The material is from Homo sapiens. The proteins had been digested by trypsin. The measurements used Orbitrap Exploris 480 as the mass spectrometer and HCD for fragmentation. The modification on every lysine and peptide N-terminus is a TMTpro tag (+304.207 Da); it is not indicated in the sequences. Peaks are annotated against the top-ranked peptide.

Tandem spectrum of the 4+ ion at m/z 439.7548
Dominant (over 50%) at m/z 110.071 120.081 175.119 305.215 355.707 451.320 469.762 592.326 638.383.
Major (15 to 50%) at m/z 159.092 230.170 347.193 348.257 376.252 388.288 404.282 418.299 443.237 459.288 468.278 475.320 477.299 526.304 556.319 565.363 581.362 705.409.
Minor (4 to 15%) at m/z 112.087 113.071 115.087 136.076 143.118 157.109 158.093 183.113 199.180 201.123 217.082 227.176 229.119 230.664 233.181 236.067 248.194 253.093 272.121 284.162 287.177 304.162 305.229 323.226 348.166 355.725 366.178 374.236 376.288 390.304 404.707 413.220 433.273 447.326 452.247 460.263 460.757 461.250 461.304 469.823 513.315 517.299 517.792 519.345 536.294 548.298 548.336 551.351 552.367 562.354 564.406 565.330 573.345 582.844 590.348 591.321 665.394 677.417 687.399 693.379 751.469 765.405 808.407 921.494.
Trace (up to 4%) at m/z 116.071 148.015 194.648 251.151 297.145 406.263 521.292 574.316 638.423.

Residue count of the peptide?
It contains 12 residues.

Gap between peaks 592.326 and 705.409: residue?
Observed difference: 113.083. Matching residue: leucine or isoleucine (L/I). Residue mass: 113.084.

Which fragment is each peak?
110.071 [imm H], 112.087 [imm R-NH3], 157.109 [y1-H2O], 158.093 [y1-NH3], 175.119 [y1], 199.180 [internal-LI-CO], 201.123 [internal-DL-CO], 217.082 [internal-TD], 227.176 [internal-LI], 229.119 [internal-DL], 251.151 [internal-HI], 253.093 [internal-DH], 287.177 [y4²⁺], 304.162 [y2], 305.215 [intact tag], 347.193 [y5-NH3²⁺], 348.257 [a1], 355.707 [y5²⁺], 366.178 [internal-LDH], 376.252 [b1], 404.707 [y6-NH3²⁺], 413.220 [y6²⁺], 443.237 [y3-NH3], 459.288 [b2-H2O], 460.263 [y3], 460.757 [y7-H2O²⁺], 461.250 [y7-NH3²⁺], 469.762 [y7²⁺], 477.299 [b2], 517.299 [y8-H2O²⁺], 517.792 [y8-NH3²⁺], 526.304 [y8²⁺], 536.294 [internal-HIRE], 556.319 [y4-NH3], 573.345 [y4], 574.316 [b3-H2O], 582.844 [y9²⁺], 592.326 [b3], 677.417 [a4], 687.399 [b4-H2O], 693.379 [y5-NH3], 705.409 [b4], 808.407 [y6-NH3], 921.494 [y7-NH3]

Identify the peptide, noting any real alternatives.
ATDLILDHIRER [99%]

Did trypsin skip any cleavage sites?
1; cleavage was missed after R10.

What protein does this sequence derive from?
Peptidyl-tRNA hydrolase (PTRH1, Q86Y79), residues 195 to 206.

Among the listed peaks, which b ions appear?
b1, b2, b3 and b4.

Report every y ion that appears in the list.
y1, y2, y3, y4, y5, y6, y7, y8 and y9.